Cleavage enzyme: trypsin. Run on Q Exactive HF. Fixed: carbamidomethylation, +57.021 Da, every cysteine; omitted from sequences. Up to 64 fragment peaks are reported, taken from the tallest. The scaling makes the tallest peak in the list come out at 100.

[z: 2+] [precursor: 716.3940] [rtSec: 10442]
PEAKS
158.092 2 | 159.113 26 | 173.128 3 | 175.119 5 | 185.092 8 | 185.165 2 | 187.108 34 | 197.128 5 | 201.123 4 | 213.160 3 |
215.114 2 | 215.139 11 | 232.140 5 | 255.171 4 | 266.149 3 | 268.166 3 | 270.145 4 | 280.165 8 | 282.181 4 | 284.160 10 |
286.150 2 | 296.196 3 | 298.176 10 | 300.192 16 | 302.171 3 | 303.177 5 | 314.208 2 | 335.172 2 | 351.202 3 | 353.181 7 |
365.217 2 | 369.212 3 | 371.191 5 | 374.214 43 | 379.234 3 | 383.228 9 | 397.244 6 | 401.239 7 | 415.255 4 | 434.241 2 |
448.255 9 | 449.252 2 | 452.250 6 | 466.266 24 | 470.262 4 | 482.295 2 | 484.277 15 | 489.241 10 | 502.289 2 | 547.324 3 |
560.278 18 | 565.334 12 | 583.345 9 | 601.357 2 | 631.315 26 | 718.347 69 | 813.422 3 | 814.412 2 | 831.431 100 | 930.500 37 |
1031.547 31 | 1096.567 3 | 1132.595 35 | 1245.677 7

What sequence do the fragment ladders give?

Precursor (2+) at m/z 716.3940: neutral mass 1430.773 Da.

y ions: C-terminus first, starting mass water plus a proton (19.018):
y1 175.119: +156.101 = R
y2 232.140: +57.021 = G
y3 303.177: +71.037 = A
y4 374.214: +71.037 = A
y5 489.241: +115.027 = D
y6 560.278: +71.037 = A
y7 631.315: +71.037 = A
y8 718.347: +87.032 = S
y9 831.431: +113.084 = L/I
y10 930.500: +99.069 = V
y11 1031.547: +101.047 = T
y12 1132.595: +101.048 = T
y13 1245.677: +113.082 = L/I
Interval from the last y ion to the full peptide (MH+): 186.10 = possibly S + V (order not shown)

With a proton (1.007) as the starting point, the b ladder from the N-terminus reads:
b2 187.108: +186.101 = possibly S + V (order not shown)
b3 300.192: +113.084 = L/I
b4 401.239: +101.047 = T
b5 502.289: +101.050 = T
b6 601.357: +99.068 = V

Putting the steps together: <186.101>LTTVLSAADAAGR. This is not a full sequence. Leu and Ile weigh the same, so both are written L.

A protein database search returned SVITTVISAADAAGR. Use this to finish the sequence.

- SV: calculated 186.100, observed 186.101
The peptide's calculated mass is 1430.773 Da.

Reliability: strong, 95%
Competing matches: SVITTVVTAADAAGR [very weak, 5%]
Marked peaks, assuming the first: {"y1-NH3": 158.092, "a2": 159.113, "internal TV-CO": 173.128, "y1": 175.119, "internal VI-CO": 185.165, "b2": 187.108, "internal IT-H2O": 197.128, "internal TV": 201.123, "internal VI": 213.160, "y2-NH3": 215.114, "internal IT": 215.139, "y2": 232.140, "b3-H2O": 282.181, "internal TTV-H2O": 284.160, "y3-NH3": 286.150, "internal VIT-H2O": 296.196, "b3": 300.192, "internal TTV": 302.171, "y3": 303.177, "internal VIT": 314.208, "y4": 374.214, "b4-H2O": 383.228, "b4": 401.239, "internal VITT": 415.255, "b5-H2O": 484.277, "y5": 489.241, "b5": 502.289, "y6": 560.278, "b6-H2O": 583.345, "b6": 601.357, "y7": 631.315, "y8": 718.347, "y9-H2O": 813.422, "y9-NH3": 814.412, "y9": 831.431, "y10": 930.500, "y11": 1031.547, "y12": 1132.595, "y13": 1245.677}